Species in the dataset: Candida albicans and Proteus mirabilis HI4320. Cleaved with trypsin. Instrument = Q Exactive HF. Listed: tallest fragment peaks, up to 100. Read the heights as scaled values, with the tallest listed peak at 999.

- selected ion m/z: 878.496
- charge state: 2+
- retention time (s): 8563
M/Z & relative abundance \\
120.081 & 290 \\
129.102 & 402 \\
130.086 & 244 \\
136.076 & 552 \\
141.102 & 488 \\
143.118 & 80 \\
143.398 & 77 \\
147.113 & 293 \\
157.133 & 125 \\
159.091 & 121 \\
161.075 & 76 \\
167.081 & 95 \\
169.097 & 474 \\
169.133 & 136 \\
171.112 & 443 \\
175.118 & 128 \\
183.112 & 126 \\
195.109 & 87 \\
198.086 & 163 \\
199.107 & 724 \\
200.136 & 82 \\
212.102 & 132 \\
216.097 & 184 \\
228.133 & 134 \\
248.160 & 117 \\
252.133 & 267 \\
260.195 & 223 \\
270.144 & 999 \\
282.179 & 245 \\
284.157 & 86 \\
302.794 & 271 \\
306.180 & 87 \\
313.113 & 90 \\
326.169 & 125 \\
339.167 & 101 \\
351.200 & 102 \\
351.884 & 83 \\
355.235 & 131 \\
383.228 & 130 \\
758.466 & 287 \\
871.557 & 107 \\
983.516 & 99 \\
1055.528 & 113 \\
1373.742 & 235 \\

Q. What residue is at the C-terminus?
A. Lysine (K)

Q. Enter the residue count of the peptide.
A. 17 residues.

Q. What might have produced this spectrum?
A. TPALSTGEQLGLTNILK [near certain, 99%]

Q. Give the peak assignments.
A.
270.144  b3
199.107  b2
141.102  internal-PA-28
169.097  internal-PA
171.112  a2
129.102  y1-18
147.113  y1
758.466  y7
252.133  b3-18
282.179  internal-PAL
130.086  y1-17
1373.742  y13
260.195  y2
216.097  internal-TN
198.086  internal-TN-18
228.133  internal-NI
355.235  a4
383.228  b4
1055.528  b11
871.557  y8

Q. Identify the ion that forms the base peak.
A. m/z 270.144 represents b3, namely the first 3 residues (TPA), charge 1+.

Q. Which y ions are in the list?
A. y1, y2, y7, y8 and y13.

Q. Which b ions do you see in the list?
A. b2, b3, b4 and b11.